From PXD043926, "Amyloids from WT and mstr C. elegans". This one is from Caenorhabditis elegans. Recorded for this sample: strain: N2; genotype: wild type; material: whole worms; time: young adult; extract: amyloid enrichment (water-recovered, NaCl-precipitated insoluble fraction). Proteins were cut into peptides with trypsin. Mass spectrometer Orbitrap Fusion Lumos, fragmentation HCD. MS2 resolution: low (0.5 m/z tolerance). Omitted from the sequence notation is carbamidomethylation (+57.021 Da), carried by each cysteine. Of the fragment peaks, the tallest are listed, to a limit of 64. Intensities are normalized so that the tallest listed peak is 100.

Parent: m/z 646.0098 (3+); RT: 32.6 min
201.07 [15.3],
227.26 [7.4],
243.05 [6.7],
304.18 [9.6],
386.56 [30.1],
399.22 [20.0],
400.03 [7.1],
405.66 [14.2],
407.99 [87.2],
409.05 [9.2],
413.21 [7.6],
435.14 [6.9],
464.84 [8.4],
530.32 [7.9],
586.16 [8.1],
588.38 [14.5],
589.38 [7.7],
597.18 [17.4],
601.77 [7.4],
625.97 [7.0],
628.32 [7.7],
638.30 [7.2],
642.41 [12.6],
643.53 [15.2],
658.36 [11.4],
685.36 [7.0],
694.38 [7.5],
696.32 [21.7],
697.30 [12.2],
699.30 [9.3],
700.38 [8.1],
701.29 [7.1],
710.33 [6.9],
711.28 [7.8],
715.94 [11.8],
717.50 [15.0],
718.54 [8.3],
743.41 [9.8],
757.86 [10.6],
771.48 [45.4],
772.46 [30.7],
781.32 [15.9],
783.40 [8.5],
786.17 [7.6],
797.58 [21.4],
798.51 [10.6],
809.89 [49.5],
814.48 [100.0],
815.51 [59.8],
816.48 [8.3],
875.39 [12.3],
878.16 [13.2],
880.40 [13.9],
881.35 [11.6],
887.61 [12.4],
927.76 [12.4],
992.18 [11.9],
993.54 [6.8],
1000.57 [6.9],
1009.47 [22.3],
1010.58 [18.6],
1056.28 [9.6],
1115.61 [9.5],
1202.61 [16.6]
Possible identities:
- VAQNPADLAELPEEK(carb)IR: 90%
Monoisotopic mass: 1935.0062 Da
Error: +0.7 ppm
Explained intensity: 38%
Bonds covered: 8 of 16
Protein match: Protein unc-87 (unc-87, P37806)
Location: 316-332
Organism: Caenorhabditis elegans
Observed mass: 1935.008 Da
Residues the ladder does not order: V1-N4, P5-D7, E14-R17
Fragment matches:
405.66,b(8)²⁺
407.99,y(6)²⁺
413.21,b(4)
588.38,y(4)
696.32,b(7)
697.30,b(7) isotope
717.50,y(5)
718.54,y(5) isotope
814.48,y(6)
815.51,y(6) isotope
880.40,b(9)
927.76,y(7)
1009.47,b(10)